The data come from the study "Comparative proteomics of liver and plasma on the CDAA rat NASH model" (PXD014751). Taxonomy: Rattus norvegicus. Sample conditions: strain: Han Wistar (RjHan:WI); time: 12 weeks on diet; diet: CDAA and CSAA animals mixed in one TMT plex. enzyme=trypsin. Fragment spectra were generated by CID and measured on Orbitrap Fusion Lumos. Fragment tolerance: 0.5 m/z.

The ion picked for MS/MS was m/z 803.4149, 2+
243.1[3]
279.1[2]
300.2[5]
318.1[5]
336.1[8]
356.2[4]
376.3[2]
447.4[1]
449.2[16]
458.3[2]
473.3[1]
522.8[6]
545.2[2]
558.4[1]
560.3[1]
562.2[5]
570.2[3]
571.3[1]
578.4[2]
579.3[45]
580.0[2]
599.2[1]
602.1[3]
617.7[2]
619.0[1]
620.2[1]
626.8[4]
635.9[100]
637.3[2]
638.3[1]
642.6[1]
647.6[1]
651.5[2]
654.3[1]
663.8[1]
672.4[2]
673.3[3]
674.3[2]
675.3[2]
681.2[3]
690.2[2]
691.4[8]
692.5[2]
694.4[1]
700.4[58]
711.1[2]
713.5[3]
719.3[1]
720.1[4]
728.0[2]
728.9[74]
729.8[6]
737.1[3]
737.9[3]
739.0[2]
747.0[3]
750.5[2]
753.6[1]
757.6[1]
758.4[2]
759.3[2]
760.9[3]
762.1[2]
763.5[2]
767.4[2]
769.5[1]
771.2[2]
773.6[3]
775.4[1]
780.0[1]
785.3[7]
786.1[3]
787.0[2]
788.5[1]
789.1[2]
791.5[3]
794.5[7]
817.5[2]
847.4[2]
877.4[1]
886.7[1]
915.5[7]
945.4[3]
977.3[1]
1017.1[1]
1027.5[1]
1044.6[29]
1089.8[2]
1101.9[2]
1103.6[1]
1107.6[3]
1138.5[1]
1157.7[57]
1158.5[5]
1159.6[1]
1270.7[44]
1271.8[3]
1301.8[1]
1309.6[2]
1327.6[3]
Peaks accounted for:
y3 +EGM 336.1
y4 +I 449.2
y5 +I 562.2
y6 +E 691.4
b7 1044.6
b8 +I 1157.7
b9 +I 1270.7
y3-18 318.1
b5-17 785.3
precursor-18^2+ 794.5
y6 13C 692.5
b8 13C 1158.5
b9 13C 1271.8
Proposed peptides:
#1 (tmt)-TLNDELEIIEGM (99%)
Modified residues: a TMT 6/10/11-plex tag on the N-terminus
Elemental formula: C66[13C]4H117N14[15N]O25S
Theoretical neutral mass: 1604.8170 Da
Share of listed intensity explained: 30%
Organism: Rattus norvegicus
Precursor neutral mass: 1604.815 Da
Termini: one end was not made by the enzyme